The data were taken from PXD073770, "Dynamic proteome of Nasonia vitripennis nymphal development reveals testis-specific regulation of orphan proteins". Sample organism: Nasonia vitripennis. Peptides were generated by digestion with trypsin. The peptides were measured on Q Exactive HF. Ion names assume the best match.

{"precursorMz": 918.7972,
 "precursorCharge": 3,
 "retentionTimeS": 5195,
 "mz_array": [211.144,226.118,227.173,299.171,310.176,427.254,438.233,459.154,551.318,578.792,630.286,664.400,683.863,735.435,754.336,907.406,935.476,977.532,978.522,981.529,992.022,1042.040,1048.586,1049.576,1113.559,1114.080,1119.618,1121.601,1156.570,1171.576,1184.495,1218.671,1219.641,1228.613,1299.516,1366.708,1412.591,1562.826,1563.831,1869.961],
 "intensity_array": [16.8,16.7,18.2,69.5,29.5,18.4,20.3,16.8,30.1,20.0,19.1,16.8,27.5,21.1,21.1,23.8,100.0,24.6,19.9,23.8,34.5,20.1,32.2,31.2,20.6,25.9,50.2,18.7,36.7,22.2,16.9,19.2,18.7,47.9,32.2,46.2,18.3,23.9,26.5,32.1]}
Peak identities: 211.144 -> internal-IP, 226.118 -> internal-PGA, 227.173 -> internal-LL, 299.171 -> b3+, 310.176 -> y2+, 438.233 -> y3+, 551.318 -> y4+, 664.400 -> y5+, 735.435 -> y6+, 754.336 -> b8-H2O+, 935.476 -> y18++, 977.532 -> y8+, 992.022 -> y19++, 1048.586 -> y9+, 1113.559 -> y22++, 1119.618 -> y10+, 1218.671 -> y11+, 1228.613 -> y24++, 1869.961 -> y18+
Best hit: NAIDDGSVIPGAGAFEVAANQALLQYK + a sodium ion in place of a proton (+21.982 Da) (site open), probability 0.90
Neutral mass: 2753.370 Da